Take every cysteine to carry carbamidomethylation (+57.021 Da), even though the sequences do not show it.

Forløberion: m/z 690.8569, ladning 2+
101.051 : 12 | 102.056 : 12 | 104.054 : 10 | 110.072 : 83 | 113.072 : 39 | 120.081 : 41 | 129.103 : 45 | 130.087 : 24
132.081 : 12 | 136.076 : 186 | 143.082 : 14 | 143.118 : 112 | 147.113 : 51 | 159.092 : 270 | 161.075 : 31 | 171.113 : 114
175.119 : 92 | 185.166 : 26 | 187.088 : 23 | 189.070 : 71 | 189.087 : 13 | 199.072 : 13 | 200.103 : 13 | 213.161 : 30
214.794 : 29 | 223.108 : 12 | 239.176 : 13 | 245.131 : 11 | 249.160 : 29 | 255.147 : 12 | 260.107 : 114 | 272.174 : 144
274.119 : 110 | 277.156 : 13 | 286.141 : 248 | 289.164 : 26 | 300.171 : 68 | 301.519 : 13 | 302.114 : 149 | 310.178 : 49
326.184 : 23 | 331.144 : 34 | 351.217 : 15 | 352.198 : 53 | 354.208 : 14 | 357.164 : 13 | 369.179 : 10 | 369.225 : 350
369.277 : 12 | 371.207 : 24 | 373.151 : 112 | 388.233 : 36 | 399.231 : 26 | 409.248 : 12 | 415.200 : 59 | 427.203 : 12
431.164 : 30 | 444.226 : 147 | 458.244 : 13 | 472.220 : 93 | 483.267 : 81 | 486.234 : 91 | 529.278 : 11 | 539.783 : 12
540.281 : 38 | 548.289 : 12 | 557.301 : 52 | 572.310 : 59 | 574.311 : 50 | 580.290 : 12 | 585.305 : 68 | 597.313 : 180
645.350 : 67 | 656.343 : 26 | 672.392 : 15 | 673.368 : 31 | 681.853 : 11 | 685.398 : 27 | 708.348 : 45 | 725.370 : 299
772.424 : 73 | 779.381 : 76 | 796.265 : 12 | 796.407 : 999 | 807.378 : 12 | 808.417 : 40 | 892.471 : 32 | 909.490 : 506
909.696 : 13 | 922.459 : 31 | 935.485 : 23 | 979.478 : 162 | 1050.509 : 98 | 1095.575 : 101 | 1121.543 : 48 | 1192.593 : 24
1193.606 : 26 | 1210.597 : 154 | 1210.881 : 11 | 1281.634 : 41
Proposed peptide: VADWLAQNNPPR (0.99)
Elemental formula: C61H93N19O18 | Mass error: +3.4 ppm | Explained intensity: 70% | Bond coverage: 11 of 11 | Order taken from the database: none
Fragment annotation:
a2	143.118
imm W	159.092
b2	171.113
y1	175.119
internal AQ	200.103
y2-NH3	255.147
y2	272.174
internal DW-CO	274.119
b3	286.141
internal WL	300.171
internal DW	302.114
y3-H2O	351.217
y3-NH3	352.198
y3	369.225
internal WLA	371.207
internal ADW	373.151
internal DWL	415.200
a4	444.226
b4	472.220
y4	483.267
internal ADWL	486.234
y9 2+	548.289
y5-NH3	580.290
b5	585.305
y5	597.313
b6	656.343
p-H2O 2+	681.853
y6-NH3	708.348
y6	725.370
y7-NH3	779.381
y7	796.407
y8-NH3	892.471
y8	909.490
y9	1095.575
y10-H2O	1192.593
y10-H2O 13C	1193.606
y10	1210.597
y11	1281.634
Further peaks fit a co-eluting peptide: GMAAAGNYAWVNR [z=2] - b2 189.070, b3 260.107, y2 289.164, b4 331.144, y3 388.233, y4 574.311, y5 645.350, y7 922.459, y8 979.478, y9 1050.509, y10 1121.543

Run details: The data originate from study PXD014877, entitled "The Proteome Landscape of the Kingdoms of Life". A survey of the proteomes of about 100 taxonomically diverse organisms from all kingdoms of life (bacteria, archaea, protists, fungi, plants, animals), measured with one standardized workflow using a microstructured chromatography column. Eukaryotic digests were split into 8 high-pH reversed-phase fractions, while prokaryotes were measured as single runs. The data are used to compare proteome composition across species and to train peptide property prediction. Recorded for this sample: organism: Gallus gallus; fraction: high-pH fraction 7. The digesting enzyme was trypsin. Spectra from Q Exactive, fragmentation method HCD.